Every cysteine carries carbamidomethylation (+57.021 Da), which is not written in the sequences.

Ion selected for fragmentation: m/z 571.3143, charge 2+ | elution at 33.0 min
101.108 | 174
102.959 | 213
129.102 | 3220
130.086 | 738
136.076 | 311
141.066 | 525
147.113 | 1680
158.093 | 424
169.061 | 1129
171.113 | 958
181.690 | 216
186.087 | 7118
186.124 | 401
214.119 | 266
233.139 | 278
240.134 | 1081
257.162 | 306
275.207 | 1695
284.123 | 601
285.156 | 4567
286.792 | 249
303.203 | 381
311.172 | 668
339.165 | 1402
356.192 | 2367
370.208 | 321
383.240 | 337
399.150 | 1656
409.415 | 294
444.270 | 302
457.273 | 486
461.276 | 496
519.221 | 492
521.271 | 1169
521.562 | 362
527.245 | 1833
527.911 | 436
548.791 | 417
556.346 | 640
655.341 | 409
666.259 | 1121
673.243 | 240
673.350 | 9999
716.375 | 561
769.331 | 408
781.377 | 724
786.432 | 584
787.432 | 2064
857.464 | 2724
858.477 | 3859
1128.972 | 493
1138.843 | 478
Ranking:
* ANVAIPDADKK (prob. 99%)
Mods: none | Calculated mass: 1140.6139 Da | Precursor error: +0.1 ppm | Bond coverage: 7 of 10 | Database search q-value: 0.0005
Peak identities: [(147.113, "y1"), (275.207, "y2"), (461.276, "y4"), (673.350, "y6"), (786.432, "y7"), (857.464, "y8"), (186.087, "b2"), (285.156, "b3"), (356.192, "b4"), (129.102, "y1-H2O"), (130.086, "y1-NH3"), (655.341, "y6-H2O"), (169.061, "b2-NH3"), (339.165, "b4-NH3"), (158.093, "a2"), (257.162, "a3"), (171.113, "int(VA)"), (186.124, "int(NV-CO)"), (214.119, "int(NV)"), (284.123, "int(PDA)"), (399.150, "int(PDAD)"), (527.245, "int(PDADK)"), (101.108, "imm(K)")]

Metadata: Sample from Drosophila melanogaster. Sample details: strain: w1118; material: sperm from seminal vesicles; time: 7 days old; medium: cornmeal medium. Cleaved with trypsin. Run on Q Exactive.